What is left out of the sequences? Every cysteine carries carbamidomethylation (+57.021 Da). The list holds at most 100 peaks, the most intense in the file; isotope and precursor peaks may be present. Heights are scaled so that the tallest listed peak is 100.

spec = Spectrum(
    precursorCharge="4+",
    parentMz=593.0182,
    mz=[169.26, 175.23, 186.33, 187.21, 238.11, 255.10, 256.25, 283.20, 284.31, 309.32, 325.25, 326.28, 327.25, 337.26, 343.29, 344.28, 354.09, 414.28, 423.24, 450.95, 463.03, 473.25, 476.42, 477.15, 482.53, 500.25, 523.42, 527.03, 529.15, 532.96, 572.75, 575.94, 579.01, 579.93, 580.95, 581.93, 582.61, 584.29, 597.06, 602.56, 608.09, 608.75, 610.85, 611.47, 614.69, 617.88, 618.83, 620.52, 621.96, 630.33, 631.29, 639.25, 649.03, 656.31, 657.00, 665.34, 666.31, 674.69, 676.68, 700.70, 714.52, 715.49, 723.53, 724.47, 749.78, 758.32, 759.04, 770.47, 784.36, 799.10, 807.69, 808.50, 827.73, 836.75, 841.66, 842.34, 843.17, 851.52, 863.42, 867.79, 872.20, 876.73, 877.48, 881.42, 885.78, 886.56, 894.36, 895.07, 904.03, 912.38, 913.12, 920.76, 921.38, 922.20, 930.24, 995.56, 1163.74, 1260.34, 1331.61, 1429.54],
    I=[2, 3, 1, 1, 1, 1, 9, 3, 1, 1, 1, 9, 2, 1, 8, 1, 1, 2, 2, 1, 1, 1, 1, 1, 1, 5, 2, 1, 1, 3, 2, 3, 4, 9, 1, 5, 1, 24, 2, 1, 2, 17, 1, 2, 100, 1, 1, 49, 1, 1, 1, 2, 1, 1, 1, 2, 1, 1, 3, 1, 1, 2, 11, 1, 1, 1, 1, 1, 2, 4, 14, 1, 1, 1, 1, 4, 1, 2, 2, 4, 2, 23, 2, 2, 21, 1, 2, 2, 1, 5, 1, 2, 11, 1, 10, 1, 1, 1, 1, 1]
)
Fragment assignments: 175.23 [y1], 256.25 [y5(2+)], 326.28 [y3-NH3], 343.29 [y3], 500.25 [b4], 723.53 [b12(2+)], 807.69 [b14(2+)], 885.78 [b16-H2O(2+) or b16-NH3(2+)], 930.24 [b17(2+)]
Best candidate: QELES[Phospho]LRSSS[Phospho]PAPASSAPAPAR (prob. 35%); QELESLRSS[Phospho]S[Phospho]PAPASSAPAPAR (prob. 25%); QELESLRS[Phospho]SS[Phospho]PAPASSAPAPAR (prob. 20%); something else (prob. 20%)
The fragments leave the site open.
Precursor neutral mass: 2368.044 Da

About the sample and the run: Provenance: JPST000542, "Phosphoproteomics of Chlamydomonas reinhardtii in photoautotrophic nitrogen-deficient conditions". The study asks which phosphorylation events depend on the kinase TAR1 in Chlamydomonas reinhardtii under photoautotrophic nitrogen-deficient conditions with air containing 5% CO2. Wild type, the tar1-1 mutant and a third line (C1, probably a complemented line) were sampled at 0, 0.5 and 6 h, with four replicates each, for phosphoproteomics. Sample conditions: organism: Chlamydomonas reinhardtii; material: cells; genotype: wild type; medium: photoautotrophic, nitrogen-deficient, air with 5% CO2. Digestion: trypsin. Measured on LTQ Orbitrap. Fragments were measured at unit resolution, so match them within 0.5 m/z.